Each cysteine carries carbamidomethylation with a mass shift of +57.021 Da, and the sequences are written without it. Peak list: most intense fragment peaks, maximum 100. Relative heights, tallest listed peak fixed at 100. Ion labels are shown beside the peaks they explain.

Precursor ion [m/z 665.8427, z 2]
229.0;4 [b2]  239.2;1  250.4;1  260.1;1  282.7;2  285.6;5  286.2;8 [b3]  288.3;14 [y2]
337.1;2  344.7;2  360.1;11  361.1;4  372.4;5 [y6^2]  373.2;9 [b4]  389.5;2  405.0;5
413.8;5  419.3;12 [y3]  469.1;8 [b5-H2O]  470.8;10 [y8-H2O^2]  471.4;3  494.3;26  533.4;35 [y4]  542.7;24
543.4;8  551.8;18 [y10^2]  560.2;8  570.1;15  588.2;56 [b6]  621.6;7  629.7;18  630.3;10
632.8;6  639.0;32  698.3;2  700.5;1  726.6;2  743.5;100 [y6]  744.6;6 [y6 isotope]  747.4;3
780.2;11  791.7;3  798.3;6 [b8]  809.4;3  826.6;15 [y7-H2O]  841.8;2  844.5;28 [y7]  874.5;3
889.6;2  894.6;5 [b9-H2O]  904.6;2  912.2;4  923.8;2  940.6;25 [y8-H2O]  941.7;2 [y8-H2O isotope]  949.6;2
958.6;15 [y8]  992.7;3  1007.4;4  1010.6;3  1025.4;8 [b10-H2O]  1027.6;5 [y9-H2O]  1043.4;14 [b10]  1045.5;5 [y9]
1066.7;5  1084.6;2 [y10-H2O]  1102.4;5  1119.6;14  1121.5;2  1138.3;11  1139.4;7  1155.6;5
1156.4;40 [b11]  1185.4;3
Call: [Formyl]-SLGSNTPINMIR
Probability: 90%
Calculated monoisotopic mass: 1329.6711 Da
Explained intensity: 60%
Cleavages seen: 9 of 11

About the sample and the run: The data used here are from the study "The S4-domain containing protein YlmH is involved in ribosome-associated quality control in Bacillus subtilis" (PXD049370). The specimen is from Bacillus subtilis subsp. subtilis str. 168. The study looks for new ribosome rescue factors in Bacillus subtilis and identifies YlmH as a ribosome-associated quality control factor. Proteomics of anti-FLAG pull-downs (YlmH-FLAG, other tagged proteins and an untagged control) confirmed that YlmH co-purifies with 50S ribosomal subunit proteins. Recorded for this sample: strain: 168; material: cells; medium: LB; extract: anti-FLAG affinity pull-down, in-gel tryptic digest. Proteolytic enzyme: trypsin. Spectra were acquired on Q Exactive Plus. Fragments were measured at unit resolution, so match them within 0.5 m/z.